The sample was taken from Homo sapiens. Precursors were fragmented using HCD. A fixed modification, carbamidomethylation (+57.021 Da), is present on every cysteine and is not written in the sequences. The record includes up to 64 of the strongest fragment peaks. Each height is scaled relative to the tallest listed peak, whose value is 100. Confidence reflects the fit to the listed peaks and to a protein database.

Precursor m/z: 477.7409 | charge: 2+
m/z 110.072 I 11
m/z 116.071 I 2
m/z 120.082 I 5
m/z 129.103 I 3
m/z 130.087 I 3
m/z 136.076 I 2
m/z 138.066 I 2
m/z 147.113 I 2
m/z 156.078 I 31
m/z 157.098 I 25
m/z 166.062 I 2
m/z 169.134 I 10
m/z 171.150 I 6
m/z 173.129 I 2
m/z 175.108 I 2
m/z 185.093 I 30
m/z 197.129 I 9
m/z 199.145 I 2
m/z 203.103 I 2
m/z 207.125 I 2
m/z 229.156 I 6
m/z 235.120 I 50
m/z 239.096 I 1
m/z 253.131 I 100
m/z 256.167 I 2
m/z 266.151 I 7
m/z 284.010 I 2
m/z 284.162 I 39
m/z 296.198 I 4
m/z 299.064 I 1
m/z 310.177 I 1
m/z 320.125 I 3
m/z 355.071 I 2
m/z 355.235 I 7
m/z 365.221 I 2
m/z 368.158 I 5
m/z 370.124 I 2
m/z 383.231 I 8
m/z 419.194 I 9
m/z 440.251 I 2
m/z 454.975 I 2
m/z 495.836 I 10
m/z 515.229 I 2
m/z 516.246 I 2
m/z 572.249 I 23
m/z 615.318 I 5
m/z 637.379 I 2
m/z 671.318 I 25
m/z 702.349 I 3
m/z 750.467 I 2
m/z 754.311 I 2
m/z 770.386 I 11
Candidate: SPVVGFDPH
Assignment confidence: very high
Calculated monoisotopic mass: 953.4607 Da | Precursor error: +6.9 ppm | Explained intensity: 88% | Source protein: Transducin-like enhancer protein 4 (TLE4, Q04727) | Location: 419-427 | Observed mass: 953.467 Da | Stretches of unproven order: S1-P2
Fragment matches:
* 110.072 = H immonium
* 120.082 = F immonium
* 138.066 = y(1)-H2O
* 156.078 = y(1)
* 157.098 = a(2)
* 169.134 = internal-PV-CO
* 171.150 = internal-VV-CO
* 185.093 = b(2)
* 197.129 = internal-PV
* 199.145 = internal-VV
* 235.120 = y(2)-H2O
* 253.131 = y(2)
* 256.167 = a(3)
* 266.151 = b(3)-H2O
* 284.162 = b(3)
* 296.198 = internal-PVV
* 320.125 = internal-GFD
* 355.235 = a(4)
* 365.221 = b(4)-H2O
* 368.158 = y(3)
* 383.231 = b(4)
* 419.194 = internal-VGFD
* 440.251 = b(5)
* 515.229 = y(4)
* 572.249 = y(5)
* 615.318 = internal-PVVGFD
* 671.318 = y(6)
* 702.349 = b(7)
* 770.386 = y(7)